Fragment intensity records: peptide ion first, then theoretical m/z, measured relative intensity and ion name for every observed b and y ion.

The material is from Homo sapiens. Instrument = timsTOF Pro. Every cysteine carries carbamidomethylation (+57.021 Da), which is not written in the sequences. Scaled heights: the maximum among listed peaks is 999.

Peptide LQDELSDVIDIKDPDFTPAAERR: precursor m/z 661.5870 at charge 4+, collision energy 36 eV
```
872.455 999 y15(2+)
474.257 984 y8(2+)
758.399 896 y13(2+)
921.989 829 y16(2+)
350.198 821 y6(2+)
580.296 821 y10(2+)
815.913 777 y14(2+)
979.503 703 y17(2+)
1023.019 666 y18(2+)
486.219 577 b4
637.810 511 y11(2+)
1079.561 488 y19(2+)
331.220 451 y2
1159.585 400 y10
242.150 385 b2
947.506 377 y8
800.437 303 y7
791.404 244 b14(2+)
922.452 67 b16(2+)
1057.020 67 b19(2+)
```

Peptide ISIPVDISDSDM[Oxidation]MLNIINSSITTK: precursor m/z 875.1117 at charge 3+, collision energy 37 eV
```
1107.037 999 y20(2+)
750.399 853 y7
863.483 722 y8
510.329 583 b5
549.324 481 y5
636.356 445 y6
1289.593 438 b12
976.567 430 y9
741.389 423 y13(2+)
462.292 387 y4
738.440 335 b7
1090.610 299 y10
825.472 284 b8
1155.564 80 y21(2+)
```

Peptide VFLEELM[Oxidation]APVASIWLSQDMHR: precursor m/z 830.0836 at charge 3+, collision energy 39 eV
```
878.433 999 b7
672.330 752 y11(2+)
805.909 734 y14(2+)
886.420 683 y7
1000.490 683 y17(2+)
686.304 677 y5
1065.011 588 y18(2+)
879.427 493 y15(2+)
558.245 480 y4
618.313 480 b5
773.336 411 y6
1272.615 240 y10
1185.583 171 y9
949.470 139 b8
```

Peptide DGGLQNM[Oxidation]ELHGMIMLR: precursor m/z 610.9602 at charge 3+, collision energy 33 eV
```
623.809 999 y10(2+)
429.228 990 y7(2+)
970.532 875 y8
680.830 840 y11(2+)
732.298 716 b7
720.390 654 y6
858.423 610 y15(2+)
663.368 539 y5
857.448 451 y7
744.860 177 y12(2+)
```

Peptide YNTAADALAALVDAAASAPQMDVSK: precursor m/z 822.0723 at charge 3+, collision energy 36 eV
```
804.392 999 y7
579.281 940 y5
820.384 851 b8
278.114 836 b2
379.161 829 b3
1094.052 770 y23(2+)
438.218 762 y8(2+)
875.429 732 y8
707.299 718 b7
962.458 673 b10
707.339 666 y6
962.461 621 y9
450.198 599 b4
1104.535 570 y11
1075.542 562 b11
751.878 547 y15(2+)
1033.498 518 y10
448.240 488 y4
1290.599 459 y13
521.235 422 b5
636.262 407 b6
891.421 400 b9
402.700 385 y7(2+)
1175.573 67 y12
```

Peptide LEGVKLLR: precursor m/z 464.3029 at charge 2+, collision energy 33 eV
```
243.134 999 b2
401.287 810 y3
399.224 756 b4
814.515 738 y7
640.403 495 b6
529.382 459 y4
685.472 324 y6
```

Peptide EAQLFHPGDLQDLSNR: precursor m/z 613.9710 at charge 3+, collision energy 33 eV
```
732.363 999 y6
618.804 971 b11(2+)
604.305 961 y5
376.194 820 y3
489.278 792 y4
557.778 726 y10(2+)
699.842 679 y12(2+)
1114.549 641 y10
1398.676 575 y12
756.384 509 y13(2+)
960.474 500 y8
845.448 122 y7
```

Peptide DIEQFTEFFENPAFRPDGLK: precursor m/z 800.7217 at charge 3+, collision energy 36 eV
```
833.915 999 y14(2+)
769.394 759 y13(2+)
695.859 743 y12(2+)
957.973 719 y16(2+)
358.161 695 b3
1243.643 687 y11
633.288 679 b5
1086.523 671 y18(2+)
229.118 639 b2
529.298 631 y5
557.804 631 y10(2+)
884.439 623 y15(2+)
734.336 599 b6
1114.600 591 y10
1022.002 543 y17(2+)
1010.447 519 b8
685.399 480 y6
1000.557 480 y9
903.505 424 y8
1042.473 248 b17(2+)
486.219 240 b4
1157.515 208 b9
```

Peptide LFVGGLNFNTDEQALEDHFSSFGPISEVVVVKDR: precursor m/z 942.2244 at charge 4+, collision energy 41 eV
```
261.160 999 b2
418.241 978 y3
587.355 936 b6
814.515 682 y7
1166.103 682 y21(2+)
616.378 676 y5
649.377 654 y12(2+)
1294.653 633 y23(2+)
259.158 612 y4(2+)
417.250 598 b4
1459.712 556 y26(2+)
620.867 520 y11(2+)
1074.505 478 b19(2+)
1130.584 457 y20(2+)
883.478 422 y16(2+)
1063.557 408 b10
848.466 394 b8
701.398 366 b7
943.557 352 y8
517.309 310 y4
809.944 281 y15(2+)
1235.072 267 b22(2+)
715.446 232 y6
722.912 134 y13(2+)
1030.589 70 y9
1074.042 63 y19(2+)
```

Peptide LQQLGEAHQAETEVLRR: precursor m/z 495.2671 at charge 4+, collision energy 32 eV
```
655.352 999 y11(2+)
740.394 897 b7
748.384 816 y13(2+)
551.304 632 y9(2+)
487.275 598 y8(2+)
719.873 550 y12(2+)
387.235 537 y6(2+)
619.834 415 y10(2+)
773.463 387 y6
242.150 367 b2
444.304 326 y3
543.373 245 y4
1101.601 224 y9
804.926 170 y14(2+)
824.420 170 b15(2+)
```